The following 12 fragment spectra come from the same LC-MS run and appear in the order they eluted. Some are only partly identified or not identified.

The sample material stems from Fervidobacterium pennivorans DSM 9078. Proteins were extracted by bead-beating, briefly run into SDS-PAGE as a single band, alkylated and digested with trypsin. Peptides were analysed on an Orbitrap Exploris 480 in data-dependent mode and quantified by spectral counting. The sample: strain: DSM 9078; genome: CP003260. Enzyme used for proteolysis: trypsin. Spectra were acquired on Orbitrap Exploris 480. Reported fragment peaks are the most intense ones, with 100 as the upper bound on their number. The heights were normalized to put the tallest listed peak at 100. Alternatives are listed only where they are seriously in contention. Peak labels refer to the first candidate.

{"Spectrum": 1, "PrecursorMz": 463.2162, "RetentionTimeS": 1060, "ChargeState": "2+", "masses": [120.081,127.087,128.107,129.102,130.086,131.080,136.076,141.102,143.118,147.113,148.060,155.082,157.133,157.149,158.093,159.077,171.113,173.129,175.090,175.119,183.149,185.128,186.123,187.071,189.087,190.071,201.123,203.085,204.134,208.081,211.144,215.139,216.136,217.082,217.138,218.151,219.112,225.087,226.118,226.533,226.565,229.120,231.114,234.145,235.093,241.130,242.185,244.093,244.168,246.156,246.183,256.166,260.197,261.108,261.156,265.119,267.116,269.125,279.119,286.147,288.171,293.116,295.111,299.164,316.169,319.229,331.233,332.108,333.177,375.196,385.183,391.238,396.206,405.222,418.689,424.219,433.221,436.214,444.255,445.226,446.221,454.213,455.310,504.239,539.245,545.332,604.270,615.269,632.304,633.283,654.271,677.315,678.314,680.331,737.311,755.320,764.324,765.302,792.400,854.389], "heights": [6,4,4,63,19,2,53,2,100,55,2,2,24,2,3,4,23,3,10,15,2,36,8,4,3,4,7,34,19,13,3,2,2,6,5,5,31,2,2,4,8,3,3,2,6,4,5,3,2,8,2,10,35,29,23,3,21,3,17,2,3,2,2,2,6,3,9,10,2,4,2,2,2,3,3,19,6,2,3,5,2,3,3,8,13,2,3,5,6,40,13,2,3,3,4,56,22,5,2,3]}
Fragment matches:
147.113	y1+
204.134	y2+
261.156	y3+
424.219	y4+
539.245	y5+
654.271	y6+
755.320	y7+
854.389	y8+
171.113	b2+
129.102	y1-H2O+
130.086	y1-NH3+
186.123	y2-H2O+
737.311	y7-H2O+
418.689	y8-H2O++
143.118	a2+
244.168	a3+
454.213	prec-H2O++
332.108	int. TDD
136.076	imm(Y)
Potential peptides:
1) AVTDDYGGK (99%)
Intensity explained: 46%

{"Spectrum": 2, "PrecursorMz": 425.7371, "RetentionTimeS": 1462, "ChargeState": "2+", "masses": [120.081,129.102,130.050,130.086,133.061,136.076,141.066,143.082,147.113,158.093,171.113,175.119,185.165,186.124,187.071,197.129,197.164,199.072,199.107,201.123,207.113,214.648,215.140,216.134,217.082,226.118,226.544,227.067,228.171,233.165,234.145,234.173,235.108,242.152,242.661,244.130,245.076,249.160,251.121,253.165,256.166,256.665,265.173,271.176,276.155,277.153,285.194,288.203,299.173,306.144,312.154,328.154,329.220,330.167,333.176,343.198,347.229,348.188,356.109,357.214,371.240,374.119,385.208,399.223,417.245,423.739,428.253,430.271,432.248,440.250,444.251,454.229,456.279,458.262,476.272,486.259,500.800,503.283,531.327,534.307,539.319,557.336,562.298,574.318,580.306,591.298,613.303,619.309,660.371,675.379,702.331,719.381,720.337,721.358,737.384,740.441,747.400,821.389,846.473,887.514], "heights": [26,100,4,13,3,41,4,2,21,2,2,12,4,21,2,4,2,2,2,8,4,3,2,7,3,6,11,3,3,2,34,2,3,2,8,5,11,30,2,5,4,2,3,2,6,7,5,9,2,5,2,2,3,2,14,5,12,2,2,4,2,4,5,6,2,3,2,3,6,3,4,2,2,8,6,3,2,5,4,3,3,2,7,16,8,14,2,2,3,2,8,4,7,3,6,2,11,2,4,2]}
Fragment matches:
276.155	y2+
333.176	y3+
432.248	y4+
503.283	y5+
574.318	y6+
737.384	y7+
277.153	b2+
348.188	b3+
130.050	y1-H2O+
486.259	y5-NH3+
719.381	y7-H2O+
249.160	a2+
242.152	int. AAV
285.194	int. VGK
299.173	int. AAVG
306.144	int. YAA
136.076	imm(Y)
Potential peptides:
1) IYAAVGKE (90%)
Intensity explained: 23%

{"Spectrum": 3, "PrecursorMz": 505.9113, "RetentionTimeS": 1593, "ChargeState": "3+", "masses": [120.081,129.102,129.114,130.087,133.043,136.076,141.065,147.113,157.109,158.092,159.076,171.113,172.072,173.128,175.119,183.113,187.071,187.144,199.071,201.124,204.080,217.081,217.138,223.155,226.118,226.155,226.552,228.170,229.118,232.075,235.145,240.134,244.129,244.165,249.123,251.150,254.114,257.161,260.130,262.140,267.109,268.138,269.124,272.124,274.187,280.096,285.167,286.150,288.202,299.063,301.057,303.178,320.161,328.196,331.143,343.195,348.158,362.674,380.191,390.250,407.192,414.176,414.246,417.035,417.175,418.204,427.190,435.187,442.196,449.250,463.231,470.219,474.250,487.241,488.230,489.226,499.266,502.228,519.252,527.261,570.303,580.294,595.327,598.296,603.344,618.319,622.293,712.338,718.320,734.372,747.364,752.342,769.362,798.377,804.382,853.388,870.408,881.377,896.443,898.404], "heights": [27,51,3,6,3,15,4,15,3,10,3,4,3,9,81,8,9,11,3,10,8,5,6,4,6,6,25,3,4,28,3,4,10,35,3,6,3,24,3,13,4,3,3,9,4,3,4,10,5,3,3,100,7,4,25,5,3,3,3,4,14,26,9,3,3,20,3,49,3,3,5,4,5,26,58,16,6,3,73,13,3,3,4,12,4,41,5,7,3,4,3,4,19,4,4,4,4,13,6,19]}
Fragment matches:
175.119	y1+
303.178	y2+
418.204	y3+
519.252	y4+
260.130	y4++
618.319	y5+
747.364	y6+
804.382	y7+
414.176	b3+
527.261	b4+
598.296	b5+
712.338	b6+
769.362	b7+
898.404	b8+
157.109	y1-H2O+
158.092	y1-NH3+
285.167	y2-H2O+
286.150	y2-NH3+
502.228	y4-NH3+
580.294	b5-H2O+
348.158	b6-NH3++
752.342	b7-NH3+
881.377	b8-NH3+
249.123	a2+
499.266	a4+
570.303	a5+
870.408	a8+
159.076	int. GE-CO
172.072	int. NG
173.128	int. VT-CO
183.113	int. VT-H2O
187.071	int. GE
199.071	int. TD-H2O
201.124	int. VT
217.081	int. TD
223.155	int. HL-CO
229.118	int. EV
251.150	int. HL
267.109	int. EH
380.191	int. EHL
120.081	imm(F)
129.114	imm(R)
Potential peptides:
1) FEHLANGEVTDQR (99%)
Intensity explained: 50%

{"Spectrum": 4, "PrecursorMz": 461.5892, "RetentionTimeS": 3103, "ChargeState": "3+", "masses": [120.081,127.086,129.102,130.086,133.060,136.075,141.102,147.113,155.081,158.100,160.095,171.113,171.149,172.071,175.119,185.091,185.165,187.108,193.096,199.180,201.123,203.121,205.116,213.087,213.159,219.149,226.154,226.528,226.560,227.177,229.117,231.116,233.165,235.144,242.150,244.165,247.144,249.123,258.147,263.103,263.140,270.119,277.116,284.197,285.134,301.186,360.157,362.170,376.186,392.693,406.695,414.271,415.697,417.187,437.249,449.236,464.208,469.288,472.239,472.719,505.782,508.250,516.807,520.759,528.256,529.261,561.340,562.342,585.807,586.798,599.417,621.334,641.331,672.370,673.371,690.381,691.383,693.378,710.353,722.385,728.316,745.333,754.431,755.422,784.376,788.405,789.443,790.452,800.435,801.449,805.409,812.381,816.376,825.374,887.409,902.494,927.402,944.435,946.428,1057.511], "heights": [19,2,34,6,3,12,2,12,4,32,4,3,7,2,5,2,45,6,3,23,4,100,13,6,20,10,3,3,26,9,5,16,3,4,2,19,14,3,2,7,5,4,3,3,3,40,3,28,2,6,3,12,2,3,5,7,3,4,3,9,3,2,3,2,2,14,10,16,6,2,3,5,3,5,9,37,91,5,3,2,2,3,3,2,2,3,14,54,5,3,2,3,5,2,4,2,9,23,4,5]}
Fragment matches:
133.060	y1+
270.119	y2+
417.187	y3+
745.333	y6+
816.376	y7+
887.409	y8+
944.435	y9+
472.719	y9++
1057.511	y10+
529.261	y10++
585.807	y11++
213.159	b2+
728.316	y6-NH3+
927.402	y9-NH3+
464.208	y9-NH3++
185.165	a2+
120.081	imm(F)
Potential peptides:
1) VIILGAAGRDFHN (98%)
Intensity explained: 17%

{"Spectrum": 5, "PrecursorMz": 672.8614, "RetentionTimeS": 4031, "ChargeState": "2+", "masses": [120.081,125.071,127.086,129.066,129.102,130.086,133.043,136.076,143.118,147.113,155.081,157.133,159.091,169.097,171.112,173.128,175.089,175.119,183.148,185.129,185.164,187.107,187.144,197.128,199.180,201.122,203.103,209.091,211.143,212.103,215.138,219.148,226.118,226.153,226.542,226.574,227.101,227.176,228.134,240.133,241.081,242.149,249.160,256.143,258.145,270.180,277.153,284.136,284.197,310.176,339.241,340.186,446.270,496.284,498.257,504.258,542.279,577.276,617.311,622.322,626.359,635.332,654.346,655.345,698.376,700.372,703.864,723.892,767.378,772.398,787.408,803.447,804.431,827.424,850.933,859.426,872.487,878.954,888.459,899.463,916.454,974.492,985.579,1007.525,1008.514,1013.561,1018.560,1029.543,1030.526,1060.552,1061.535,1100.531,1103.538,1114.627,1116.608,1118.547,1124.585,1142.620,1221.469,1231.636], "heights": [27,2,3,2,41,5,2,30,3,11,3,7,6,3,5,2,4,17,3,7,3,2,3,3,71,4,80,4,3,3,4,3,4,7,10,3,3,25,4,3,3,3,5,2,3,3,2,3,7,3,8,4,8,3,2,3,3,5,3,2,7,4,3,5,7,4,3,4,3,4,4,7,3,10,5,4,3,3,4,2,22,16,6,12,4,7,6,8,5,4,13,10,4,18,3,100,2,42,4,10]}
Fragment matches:
203.103	y2+
542.279	y5+
698.376	y6+
827.424	y7+
974.492	y8+
1061.535	y9+
1118.547	y10+
1231.636	y11+
227.176	b2+
284.197	b3+
803.447	b7+
1142.620	b10+
1100.531	y10-H2O+
199.180	a2+
1114.627	a10+
143.118	int. LG-CO
171.112	int. LG
183.148	int. PL-CO
209.091	int. EP-H2O
211.143	int. PL
227.101	int. EP
240.133	int. LGS-H2O
258.145	int. LGS
340.186	int. PLE
496.284	int. ERPL
120.081	imm(F)
Potential peptides:
1) LLGSFERPLEPS (99%)
Intensity explained: 54%

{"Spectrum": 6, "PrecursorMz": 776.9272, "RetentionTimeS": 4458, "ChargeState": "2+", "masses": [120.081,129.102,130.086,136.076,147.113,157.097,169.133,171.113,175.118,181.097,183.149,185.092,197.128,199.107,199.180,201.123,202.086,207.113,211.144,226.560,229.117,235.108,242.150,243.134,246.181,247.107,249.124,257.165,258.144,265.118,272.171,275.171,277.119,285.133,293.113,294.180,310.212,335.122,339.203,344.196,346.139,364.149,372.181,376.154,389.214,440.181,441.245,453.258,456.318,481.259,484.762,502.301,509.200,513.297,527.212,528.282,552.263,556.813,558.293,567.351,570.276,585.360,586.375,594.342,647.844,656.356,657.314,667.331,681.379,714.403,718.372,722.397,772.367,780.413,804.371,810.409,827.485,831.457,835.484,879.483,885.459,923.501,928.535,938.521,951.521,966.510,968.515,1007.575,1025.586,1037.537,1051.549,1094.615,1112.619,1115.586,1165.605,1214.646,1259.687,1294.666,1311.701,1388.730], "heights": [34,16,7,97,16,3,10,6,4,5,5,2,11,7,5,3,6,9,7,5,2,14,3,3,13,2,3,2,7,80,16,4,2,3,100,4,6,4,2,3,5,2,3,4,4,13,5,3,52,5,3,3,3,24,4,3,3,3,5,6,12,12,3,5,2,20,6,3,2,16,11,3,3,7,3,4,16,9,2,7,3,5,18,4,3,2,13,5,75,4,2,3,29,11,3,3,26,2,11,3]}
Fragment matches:
147.113	y1+
275.171	y2+
389.214	y3+
502.301	y4+
718.372	y6+
831.457	y7+
968.515	y8+
484.762	y8++
1115.586	y9+
558.293	y9++
1214.646	y10+
1311.701	y11+
656.356	y11++
242.150	b3+
339.203	b4+
722.397	b7+
835.484	b8+
1051.549	b10+
129.102	y1-H2O+
130.086	y1-NH3+
258.144	y2-NH3+
1294.666	y11-NH3+
647.844	y11-NH3++
1388.730	b13-H2O+
120.081	imm(F)
Potential peptides:
1) AGIPVFHISELNQK (99%)
Intensity explained: 19%

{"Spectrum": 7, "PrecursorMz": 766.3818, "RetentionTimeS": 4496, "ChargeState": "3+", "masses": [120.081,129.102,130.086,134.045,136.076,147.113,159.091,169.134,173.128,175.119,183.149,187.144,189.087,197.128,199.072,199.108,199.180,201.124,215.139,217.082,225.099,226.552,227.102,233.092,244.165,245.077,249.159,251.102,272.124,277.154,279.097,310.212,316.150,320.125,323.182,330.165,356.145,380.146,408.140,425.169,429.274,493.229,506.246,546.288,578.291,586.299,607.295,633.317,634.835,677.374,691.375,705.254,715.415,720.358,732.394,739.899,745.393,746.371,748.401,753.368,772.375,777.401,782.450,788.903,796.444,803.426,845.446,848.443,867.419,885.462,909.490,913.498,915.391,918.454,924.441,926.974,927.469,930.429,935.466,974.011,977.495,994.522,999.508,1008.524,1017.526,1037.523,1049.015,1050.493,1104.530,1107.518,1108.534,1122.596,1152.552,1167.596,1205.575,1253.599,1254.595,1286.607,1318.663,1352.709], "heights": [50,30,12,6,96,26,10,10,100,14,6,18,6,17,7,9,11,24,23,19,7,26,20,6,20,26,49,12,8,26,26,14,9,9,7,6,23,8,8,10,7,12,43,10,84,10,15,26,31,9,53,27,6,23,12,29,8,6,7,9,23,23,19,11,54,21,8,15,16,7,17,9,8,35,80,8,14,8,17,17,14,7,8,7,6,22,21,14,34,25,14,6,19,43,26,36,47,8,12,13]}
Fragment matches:
175.119	y1+
586.299	y4+
772.375	y5+
885.462	y6+
999.508	y7+
1167.596	y9+
1352.709	y11+
745.393	y12++
788.903	y13++
845.446	y14++
926.974	y15++
1049.015	y17++
201.124	b2+
316.150	b3+
173.128	a2+
323.182	int. HGK
408.140	int. DEY
493.229	int. EYLS
120.081	imm(F)
136.076	imm(Y)
159.091	imm(W)
927.469	y15++ isotope
Potential peptides:
1) SIDEYLSHGKPANIWYFTR (99%)
Intensity explained: 25%

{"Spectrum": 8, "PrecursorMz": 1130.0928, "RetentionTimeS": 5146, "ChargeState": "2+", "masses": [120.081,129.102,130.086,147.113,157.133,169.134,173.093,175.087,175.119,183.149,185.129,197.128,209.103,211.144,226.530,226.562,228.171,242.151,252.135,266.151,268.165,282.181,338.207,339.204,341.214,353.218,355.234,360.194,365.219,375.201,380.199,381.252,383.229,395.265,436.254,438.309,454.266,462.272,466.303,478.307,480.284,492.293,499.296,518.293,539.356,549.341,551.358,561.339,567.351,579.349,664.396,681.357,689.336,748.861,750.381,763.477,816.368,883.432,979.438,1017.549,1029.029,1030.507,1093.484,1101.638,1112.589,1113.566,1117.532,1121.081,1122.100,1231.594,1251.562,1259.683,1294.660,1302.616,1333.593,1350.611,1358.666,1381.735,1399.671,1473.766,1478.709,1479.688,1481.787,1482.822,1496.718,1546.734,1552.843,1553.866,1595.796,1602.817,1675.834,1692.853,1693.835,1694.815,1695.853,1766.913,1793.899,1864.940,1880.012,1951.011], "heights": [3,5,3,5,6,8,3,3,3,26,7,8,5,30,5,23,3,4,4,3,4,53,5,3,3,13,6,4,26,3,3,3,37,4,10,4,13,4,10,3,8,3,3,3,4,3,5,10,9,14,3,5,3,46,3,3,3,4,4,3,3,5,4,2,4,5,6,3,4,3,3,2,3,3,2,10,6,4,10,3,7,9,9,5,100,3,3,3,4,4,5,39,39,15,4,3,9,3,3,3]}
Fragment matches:
147.113	y1+
518.293	y5+
681.357	y6+
883.432	y7+
1030.507	y8+
1117.532	y9+
1231.594	y10+
1302.616	y11+
1399.671	y12+
1496.718	y13+
748.861	y13++
1595.796	y14+
1692.853	y15+
1793.899	y16+
1864.940	y17+
185.129	b2+
282.181	b3+
395.265	b4+
466.303	b5+
567.351	b6+
664.396	b7+
763.477	b8+
129.102	y1-H2O+
130.086	y1-NH3+
228.171	y2-H2O+
1478.709	y13-H2O+
1479.688	y13-NH3+
1675.834	y15-NH3+
1029.029	y19-H2O++
549.341	b6-H2O+
157.133	a2+
438.309	a5+
539.356	a6+
1121.081	prec-H2O++
169.134	int. PV-CO
173.093	int. AT
183.149	int. IP-CO
197.128	int. PV
211.144	int. IP
266.151	int. PPA
365.219	int. VPPA
383.229	int. PLAT
462.272	int. PVPPA
480.284	int. PLATP
579.349	int. PLATPV
120.081	imm(F)
Potential peptides:
1) AIPLATPVPPANSFW(ox)YNSAVK (90%)
Intensity explained: 65%

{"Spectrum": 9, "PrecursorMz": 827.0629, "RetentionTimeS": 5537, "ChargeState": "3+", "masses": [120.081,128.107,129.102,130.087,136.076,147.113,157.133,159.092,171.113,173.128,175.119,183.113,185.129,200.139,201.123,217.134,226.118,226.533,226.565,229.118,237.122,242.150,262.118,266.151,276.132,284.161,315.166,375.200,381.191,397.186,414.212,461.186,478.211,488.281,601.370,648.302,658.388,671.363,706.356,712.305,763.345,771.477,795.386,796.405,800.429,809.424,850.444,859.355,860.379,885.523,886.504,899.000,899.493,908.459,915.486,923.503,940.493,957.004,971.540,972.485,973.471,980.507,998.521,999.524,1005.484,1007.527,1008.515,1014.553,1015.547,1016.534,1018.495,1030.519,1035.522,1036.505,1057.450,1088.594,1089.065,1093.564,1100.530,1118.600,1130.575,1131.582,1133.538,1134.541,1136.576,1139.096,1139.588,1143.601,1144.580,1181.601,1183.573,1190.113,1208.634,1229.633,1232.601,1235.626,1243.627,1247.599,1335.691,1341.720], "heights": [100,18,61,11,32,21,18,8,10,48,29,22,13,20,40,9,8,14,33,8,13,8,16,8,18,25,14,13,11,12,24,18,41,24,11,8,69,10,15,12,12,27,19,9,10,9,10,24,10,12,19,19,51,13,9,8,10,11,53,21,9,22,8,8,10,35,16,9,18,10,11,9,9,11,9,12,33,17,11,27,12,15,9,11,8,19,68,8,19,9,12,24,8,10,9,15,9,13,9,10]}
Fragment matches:
147.113	y1+
712.305	y5+
859.355	y6+
1100.530	y8+
1247.599	y9+
200.139	b2+
315.166	b3+
706.356	b6+
1005.484	b9+
1133.538	b10+
1232.601	b11+
129.102	y1-H2O+
130.087	y1-NH3+
648.302	y5-CH4SO+
478.211	y7-NH3++
1036.505	y8-CH4SO+
1183.573	y9-CH4SO+
183.113	b2-NH3+
860.379	b8-NH3+
120.081	imm(F)
159.092	imm(W)
1134.541	b10+ isotope
Potential peptides:
1) AKDPFFGNQQVFQLFSEW(ox)M(ox)K (70%)

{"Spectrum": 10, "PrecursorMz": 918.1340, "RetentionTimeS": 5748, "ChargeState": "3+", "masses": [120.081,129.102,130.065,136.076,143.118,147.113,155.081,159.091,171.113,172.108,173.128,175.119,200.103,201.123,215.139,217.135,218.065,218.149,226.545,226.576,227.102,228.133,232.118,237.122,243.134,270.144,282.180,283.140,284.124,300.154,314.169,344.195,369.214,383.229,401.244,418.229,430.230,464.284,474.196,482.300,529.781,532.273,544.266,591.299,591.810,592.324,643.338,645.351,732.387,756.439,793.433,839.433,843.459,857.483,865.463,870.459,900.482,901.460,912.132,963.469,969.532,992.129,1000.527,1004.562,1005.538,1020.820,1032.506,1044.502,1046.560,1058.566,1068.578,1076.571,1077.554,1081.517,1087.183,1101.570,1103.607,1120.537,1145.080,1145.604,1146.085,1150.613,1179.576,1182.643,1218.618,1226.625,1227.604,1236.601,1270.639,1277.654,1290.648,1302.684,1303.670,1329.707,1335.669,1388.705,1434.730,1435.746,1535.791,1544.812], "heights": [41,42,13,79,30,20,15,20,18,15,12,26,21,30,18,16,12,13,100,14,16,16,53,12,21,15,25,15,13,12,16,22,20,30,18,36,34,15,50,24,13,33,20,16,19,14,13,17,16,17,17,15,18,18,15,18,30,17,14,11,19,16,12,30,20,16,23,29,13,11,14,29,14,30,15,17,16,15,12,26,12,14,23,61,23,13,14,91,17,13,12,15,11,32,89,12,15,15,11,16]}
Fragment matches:
147.113	y1+
218.149	y2+
645.351	y6+
839.433	y8+
1218.618	y11+
1388.705	y13+
1544.812	y15+
900.482	y18++
1101.570	y22++
1145.080	y23++
1226.625	y24++
200.103	b2+
1303.670	b26++
129.102	y1-H2O+
201.123	y2-NH3+
532.273	y10-H2O++
283.140	b3-H2O+
284.124	b3-NH3+
1081.517	b22-NH3++
172.108	a2+
912.132	prec-H2O+++
136.076	imm(Y)
Potential peptides:
1) QATYSSDSIAALGVVAHEIGHAIQDAK (90%)
Intensity explained: 22%

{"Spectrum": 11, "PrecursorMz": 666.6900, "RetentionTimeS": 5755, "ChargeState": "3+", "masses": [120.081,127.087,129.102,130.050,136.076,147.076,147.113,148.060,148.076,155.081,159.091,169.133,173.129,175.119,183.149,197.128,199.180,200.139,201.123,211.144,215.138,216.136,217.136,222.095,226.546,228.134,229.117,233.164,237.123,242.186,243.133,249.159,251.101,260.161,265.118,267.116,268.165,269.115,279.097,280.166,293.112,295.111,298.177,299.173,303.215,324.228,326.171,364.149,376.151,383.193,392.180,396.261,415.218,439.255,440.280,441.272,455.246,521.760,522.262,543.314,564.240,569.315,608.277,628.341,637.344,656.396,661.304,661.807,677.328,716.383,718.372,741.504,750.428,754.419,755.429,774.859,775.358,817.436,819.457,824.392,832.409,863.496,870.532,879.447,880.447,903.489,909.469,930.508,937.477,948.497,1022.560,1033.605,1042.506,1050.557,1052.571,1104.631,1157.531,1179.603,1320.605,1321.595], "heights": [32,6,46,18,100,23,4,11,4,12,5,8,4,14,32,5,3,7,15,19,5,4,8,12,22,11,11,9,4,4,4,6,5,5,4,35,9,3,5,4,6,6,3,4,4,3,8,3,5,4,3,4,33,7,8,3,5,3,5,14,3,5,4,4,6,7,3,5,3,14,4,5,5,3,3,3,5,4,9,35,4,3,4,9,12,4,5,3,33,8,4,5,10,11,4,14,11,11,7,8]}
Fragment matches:
148.060	y1+
415.218	y4+
543.314	y5+
656.396	y6+
819.457	y7+
948.497	y8+
824.392	b6+
937.477	b7+
1050.557	b8+
1179.603	b9+
130.050	y1-H2O+
243.133	y2-H2O+
718.372	y12-NH3++
233.164	a2+
1022.560	a8+
268.165	int. PGI
392.180	int. YDL
396.261	int. LKPG
564.240	int. ERYD
120.081	imm(F)
136.076	imm(Y)
Potential peptides:
1) FLERYDLLEYLKPGIE (99%)
Intensity explained: 37%

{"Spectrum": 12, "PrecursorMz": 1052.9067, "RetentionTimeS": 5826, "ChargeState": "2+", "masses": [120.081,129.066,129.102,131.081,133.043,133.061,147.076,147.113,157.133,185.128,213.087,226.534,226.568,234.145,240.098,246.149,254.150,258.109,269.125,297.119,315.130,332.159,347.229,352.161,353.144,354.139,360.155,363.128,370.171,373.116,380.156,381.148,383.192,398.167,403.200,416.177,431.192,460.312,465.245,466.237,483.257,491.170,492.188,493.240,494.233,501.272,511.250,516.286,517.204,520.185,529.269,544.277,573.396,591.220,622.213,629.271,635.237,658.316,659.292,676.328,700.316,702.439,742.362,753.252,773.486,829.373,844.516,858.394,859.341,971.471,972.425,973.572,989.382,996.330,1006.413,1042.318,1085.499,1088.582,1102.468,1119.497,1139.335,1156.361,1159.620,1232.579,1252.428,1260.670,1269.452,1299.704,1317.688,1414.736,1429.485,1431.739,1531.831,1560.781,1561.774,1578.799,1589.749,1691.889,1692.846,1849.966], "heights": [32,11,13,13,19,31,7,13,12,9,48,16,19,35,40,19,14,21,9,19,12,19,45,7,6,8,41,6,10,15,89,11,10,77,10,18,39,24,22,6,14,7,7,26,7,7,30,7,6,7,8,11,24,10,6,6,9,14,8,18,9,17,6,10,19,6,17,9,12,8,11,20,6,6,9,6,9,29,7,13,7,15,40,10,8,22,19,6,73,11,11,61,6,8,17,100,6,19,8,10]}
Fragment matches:
133.061	y1+
676.328	y6+
491.170	b4+
622.213	b5+
753.252	b6+
1042.318	b8+
1156.361	b9+
1269.452	b10+
1429.485	b11+
658.316	y6-H2O+
659.292	y6-NH3+
1139.335	b9-NH3+
1252.428	b10-NH3+
133.043	a1+
120.081	imm(F)
Potential peptides:
1) C(cam)IGC(cam)MMC(cam)ENLC(cam)PDFAIN (90%)
Intensity explained: 12%